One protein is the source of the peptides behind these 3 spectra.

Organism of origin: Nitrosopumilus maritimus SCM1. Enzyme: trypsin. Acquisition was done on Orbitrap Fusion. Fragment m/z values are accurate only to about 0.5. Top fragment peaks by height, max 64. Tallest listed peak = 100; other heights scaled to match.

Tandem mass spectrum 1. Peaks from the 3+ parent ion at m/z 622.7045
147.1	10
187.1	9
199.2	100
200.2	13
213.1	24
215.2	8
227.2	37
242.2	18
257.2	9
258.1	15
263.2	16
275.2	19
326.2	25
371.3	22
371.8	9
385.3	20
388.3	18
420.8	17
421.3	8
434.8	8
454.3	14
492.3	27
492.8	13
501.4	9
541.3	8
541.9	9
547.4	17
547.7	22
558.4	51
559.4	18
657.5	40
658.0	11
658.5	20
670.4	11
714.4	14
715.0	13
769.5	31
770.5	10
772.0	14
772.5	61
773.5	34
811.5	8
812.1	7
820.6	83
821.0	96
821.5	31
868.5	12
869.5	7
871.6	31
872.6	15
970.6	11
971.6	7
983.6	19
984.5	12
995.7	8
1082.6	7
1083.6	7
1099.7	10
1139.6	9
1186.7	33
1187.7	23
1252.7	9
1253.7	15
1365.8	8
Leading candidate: LLPDLKSEVVDVGIIQK
Estimated confidence: high
Lower-ranked matches: none
What each peak is:
y1+: 147.1
a2+: 199.2
b2+: 227.2
y2-H2O+: 257.2
y2+: 275.2
y3-NH3+: 371.3
y3+: 388.3
b4-H2O+: 421.3
y4+: 501.4
b10++ or y15+++: 547.7
y5+: 558.4
y5+ isotope: 559.4
y6+: 657.5
y12++: 658.0
y13++: 714.4
y14++: 772.0
y7+: 772.5
y7+ isotope: 773.5
y15-H2O++: 811.5
y15++: 820.6
y8+: 871.6
y8+ isotope: 872.6
y9+: 970.6
y9+ isotope: 971.6
b9+: 995.7
y10-NH3+: 1082.6
y10+: 1099.7
y11+: 1186.7
y11+ isotope: 1187.7
b13+: 1365.8

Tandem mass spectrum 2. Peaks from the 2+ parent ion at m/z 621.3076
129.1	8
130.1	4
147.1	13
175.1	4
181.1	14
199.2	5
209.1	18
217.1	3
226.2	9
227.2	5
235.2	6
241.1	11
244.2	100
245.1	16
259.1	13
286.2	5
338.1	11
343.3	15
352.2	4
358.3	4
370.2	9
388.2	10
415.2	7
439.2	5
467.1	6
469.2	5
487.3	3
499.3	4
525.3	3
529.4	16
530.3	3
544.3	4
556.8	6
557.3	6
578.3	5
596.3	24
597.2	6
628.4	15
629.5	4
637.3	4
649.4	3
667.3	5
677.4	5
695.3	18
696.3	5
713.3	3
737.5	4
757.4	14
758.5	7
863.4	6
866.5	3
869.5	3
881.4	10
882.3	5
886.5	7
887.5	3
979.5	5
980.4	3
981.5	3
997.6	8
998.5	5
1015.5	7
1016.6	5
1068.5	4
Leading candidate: EPEEEVWVPK
Estimated confidence: high
Lower-ranked matches: none
What each peak is:
y1-H2O+: 129.1
y1+: 147.1
a2+: 199.2
b2-H2O+: 209.1
y2-H2O+: 226.2
y2+: 244.2
b3-H2O+: 338.1
y3+: 343.3
b4-H2O+: 467.1
y4+: 529.4
y4+ isotope: 530.3
y9++: 556.8
b5-H2O+: 596.3
b5-H2O+ isotope: 597.2
y5+: 628.4
y5+ isotope: 629.5
b6-H2O+: 695.3
b6-H2O+ isotope: 696.3
b6+: 713.3
y6+: 757.4
y6+ isotope: 758.5
y7-NH3+: 869.5
b7-H2O+: 881.4
b7-H2O+ isotope: 882.3
y7+: 886.5
y7+ isotope: 887.5
y8-H2O+: 997.6
y8+: 1015.5
y8+ isotope: 1016.6

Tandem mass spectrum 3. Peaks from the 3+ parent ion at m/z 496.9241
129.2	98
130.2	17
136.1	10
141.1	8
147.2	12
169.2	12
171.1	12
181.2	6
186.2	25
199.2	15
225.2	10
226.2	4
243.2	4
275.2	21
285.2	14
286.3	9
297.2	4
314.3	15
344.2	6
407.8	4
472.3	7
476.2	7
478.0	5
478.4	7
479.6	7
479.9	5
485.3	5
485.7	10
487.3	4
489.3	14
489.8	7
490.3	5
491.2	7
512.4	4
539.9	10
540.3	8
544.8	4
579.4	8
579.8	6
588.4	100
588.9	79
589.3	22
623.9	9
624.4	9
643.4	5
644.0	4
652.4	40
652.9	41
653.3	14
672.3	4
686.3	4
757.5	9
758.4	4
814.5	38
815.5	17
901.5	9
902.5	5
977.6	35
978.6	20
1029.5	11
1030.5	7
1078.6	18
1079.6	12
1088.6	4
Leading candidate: GKGAPTYGGGRPDGAK
Estimated confidence: high
Lower-ranked matches: none
What each peak is:
y1-H2O+: 129.2
imm Y: 136.1
y1+: 147.2
b2-NH3+: 169.2
b2+: 186.2
b3-H2O+: 225.2
b3+: 243.2
y3+: 275.2
b4-NH3+: 297.2
b4+: 314.3
y9++: 407.8
y5+: 487.3
y10++: 489.3
b6+: 512.4
y11++: 539.9
y12-H2O++: 579.4
y12++: 588.4
y13++: 623.9
y6+: 643.4
y14++: 652.4
y8+: 757.5
y8+ isotope: 758.4
y9+: 814.5
y9+ isotope: 815.5
y10+: 977.6
y10+ isotope: 978.6
y11+: 1078.6
y11+ isotope: 1079.6

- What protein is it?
  Small ribosomal subunit protein uS5 (Nmar_0399, A9A596).

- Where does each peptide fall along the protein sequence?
  GKGAPTYGGGRPDGAK (15-30), EPEEEVWVPK (40-49), LLPDLKSEVVDVGIIQK (83-99).

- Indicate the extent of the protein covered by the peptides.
  43 of the 238 residues, or 18%.